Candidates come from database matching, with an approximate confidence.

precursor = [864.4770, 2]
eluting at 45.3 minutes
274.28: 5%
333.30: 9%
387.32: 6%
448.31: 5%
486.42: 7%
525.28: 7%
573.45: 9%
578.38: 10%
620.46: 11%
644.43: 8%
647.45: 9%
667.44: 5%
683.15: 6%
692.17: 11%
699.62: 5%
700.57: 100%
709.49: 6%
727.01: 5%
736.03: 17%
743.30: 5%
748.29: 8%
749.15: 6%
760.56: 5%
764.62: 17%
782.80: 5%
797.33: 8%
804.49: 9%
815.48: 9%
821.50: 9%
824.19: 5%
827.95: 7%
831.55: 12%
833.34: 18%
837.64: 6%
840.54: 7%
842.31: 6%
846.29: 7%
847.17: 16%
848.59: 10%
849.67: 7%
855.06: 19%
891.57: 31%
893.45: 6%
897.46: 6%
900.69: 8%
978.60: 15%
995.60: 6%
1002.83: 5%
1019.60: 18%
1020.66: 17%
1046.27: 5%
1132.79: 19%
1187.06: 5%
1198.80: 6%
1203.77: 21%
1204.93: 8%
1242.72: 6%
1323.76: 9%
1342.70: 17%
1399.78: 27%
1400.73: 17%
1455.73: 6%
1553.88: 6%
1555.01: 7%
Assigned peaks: [(274.28, "y_2 +VR"), (387.32, "y_3 +I"), (486.42, "y_4 +V"), (573.45, "y_5 +S"), (644.43, "y_6 +A"), (804.49, "y_7 +C(cam)"), (891.57, "y_8 +S"), (1019.60, "y_9 +Q"), (1132.79, "y_10 +L"), (1203.77, "y_11 +A"), (1399.78, "y_13 +PV"), (700.57, "y_13(2+)"), (736.03, "y_14(2+) +A"), (525.28, "b_6"), (709.49, "b_8 +AL"), (837.64, "b_9 +Q"), (1242.72, "b_13"), (1553.88, "b_16 +VIV"), (727.01, "y_14-H2O(2+)"), (578.38, "b_7-H2O"), (1323.76, "b_14-H2O"), (1204.93, "y_11 isotope"), (1400.73, "y_13 isotope"), (1555.01, "b_16 isotope")]
Top candidate: ASVAPVALQSC(cam)ASVIVR
Assignment confidence: near certain, 99%
Close rivals: none in contention
Mods: carbamidomethylation on C11 | Molecular formula: C74H130N22O23S | Monoisotopic mass: 1726.9400 Da | Precursor mass error: -0.3 ppm | Backbone bonds with an ion: 13 of 16 | From protein: Membrane-associated protein (ACA1_052620, L8H7Y0) | Protein positions: 148-164 | Organism: Acanthamoeba castellanii | Observed mass: 1726.939 Da | Residues whose order the peaks leave open: A1-V3, P5-V6

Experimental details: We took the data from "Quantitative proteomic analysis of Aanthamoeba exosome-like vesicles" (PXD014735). The sample was taken from Acanthamoeba castellanii. Experimental condition: strain: ATCC 30010; material: extracellular vesicles from culture supernatant; medium: PYG medium (proteose peptone yeast extract glucose); extract: exosome-like vesicle protein, trypsin digest, desalted. The enzyme used for digestion was trypsin. The fragmentation method was CID, and the measurements were made on LTQ Orbitrap. Expect fragment mass errors of up to 0.5 m/z.